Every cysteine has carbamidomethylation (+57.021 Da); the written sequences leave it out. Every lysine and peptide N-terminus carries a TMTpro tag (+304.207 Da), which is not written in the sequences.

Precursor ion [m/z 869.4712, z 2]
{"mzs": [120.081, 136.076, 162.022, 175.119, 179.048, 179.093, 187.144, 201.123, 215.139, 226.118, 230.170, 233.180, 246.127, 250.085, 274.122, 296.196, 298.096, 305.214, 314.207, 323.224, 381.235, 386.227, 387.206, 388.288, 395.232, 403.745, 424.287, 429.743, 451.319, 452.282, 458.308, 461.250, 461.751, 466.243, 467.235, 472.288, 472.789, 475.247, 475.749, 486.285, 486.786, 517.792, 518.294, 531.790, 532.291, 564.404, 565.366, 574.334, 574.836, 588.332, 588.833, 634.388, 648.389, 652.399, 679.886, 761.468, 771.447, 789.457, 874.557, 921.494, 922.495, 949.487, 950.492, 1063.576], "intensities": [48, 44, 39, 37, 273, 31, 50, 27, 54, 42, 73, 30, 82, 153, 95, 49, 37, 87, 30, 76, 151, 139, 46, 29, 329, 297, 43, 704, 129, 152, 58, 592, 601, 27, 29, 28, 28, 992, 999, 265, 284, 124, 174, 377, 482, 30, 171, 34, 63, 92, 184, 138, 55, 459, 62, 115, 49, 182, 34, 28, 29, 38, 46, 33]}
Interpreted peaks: 179.048 y1 | 250.085 y2 | 452.282 b1 | 565.366 b2 | 652.399 b3 | 789.457 b4 | 949.487 b5 | 531.790 b6(2+) | 588.332 b7(2+) | 634.388 b3-H2O | 771.447 b4-H2O | 424.287 a1 | 921.494 a5 | 296.196 internal LVT-H2O | 314.207 internal LVT | 387.206 internal CLL | 120.081 imm. F | 305.214 intact tag | 532.291 b6(2+) 13C | 922.495 a5 13C
Suggested sequence: FLSHCLLVTLAC (prob. 99%)
Formula: C72[13C]7H129N17[15N]2O20S2 | Matched intensity: 28% | Backbone bonds with an ion: 9 of 11 | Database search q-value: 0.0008 | Neutral mass: 1736.928 Da | Order not shown by the fragments: V8-L10

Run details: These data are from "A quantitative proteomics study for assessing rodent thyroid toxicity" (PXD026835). The sample was taken from Rattus norvegicus. Recorded for this sample: strain: Wistar (RjHan:WI), male; material: liver; fraction: 1. The protease here was trypsin. The spectra come from Q Exactive HF, and fragmentation was by HCD.